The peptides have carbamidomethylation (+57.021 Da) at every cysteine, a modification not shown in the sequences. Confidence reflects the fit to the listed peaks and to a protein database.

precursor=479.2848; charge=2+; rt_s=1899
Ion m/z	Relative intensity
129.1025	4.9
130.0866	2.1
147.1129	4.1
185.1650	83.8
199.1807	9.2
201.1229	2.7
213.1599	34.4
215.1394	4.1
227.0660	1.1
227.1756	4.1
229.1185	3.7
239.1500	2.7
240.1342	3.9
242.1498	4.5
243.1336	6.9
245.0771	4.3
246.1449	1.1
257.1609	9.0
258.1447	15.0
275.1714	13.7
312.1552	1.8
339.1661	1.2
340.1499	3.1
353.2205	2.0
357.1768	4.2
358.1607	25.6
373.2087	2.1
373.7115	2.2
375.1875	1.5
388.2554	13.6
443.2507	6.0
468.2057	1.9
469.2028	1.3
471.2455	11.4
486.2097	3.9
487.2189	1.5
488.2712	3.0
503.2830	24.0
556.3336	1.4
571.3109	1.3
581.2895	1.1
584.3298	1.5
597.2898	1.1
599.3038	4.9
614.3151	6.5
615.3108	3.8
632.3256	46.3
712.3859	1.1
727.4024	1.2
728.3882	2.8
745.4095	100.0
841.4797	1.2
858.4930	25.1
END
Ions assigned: 147.11 is y1 | 275.17 is y2 | 388.26 is y3 | 503.28 is y4 | 632.33 is y5 | 745.41 is y6 | 373.21 is y6++ | 858.49 is y7 | 213.16 is b2 | 129.10 is y1-H2O | 130.09 is y1-NH3 | 257.16 is y2-H2O | 258.14 is y2-NH3 | 614.32 is y5-H2O | 727.40 is y6-H2O | 728.39 is y6-NH3 | 185.17 is a2 | 199.18 is internal-LI-CO | 201.12 is internal-DL-CO | 215.14 is internal-IE-CO | 227.07 is internal-ED-H2O | 227.18 is internal-LI | 229.12 is internal-DL | 242.15 is internal-LQ | 243.13 is internal-IE | 245.08 is internal-ED | 340.15 is internal-IED-H2O | 357.18 is internal-DLQ | 358.16 is internal-IED | 471.25 is internal-LIED
Match: VLIEDLQK (prob. 99%)
Molecular formula: C43H76N10O14
Calculated monoisotopic mass: 956.5542 Da
Backbone bonds with an ion: 7 of 7
Protein match: Carboxypeptidase A6 (CPA6, Q8N4T0)
Residues: 107-114
Order not fixed by the main ion series: none

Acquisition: Sample origin: Homo sapiens. The digest was prepared with trypsin. Fragmentation used: HCD.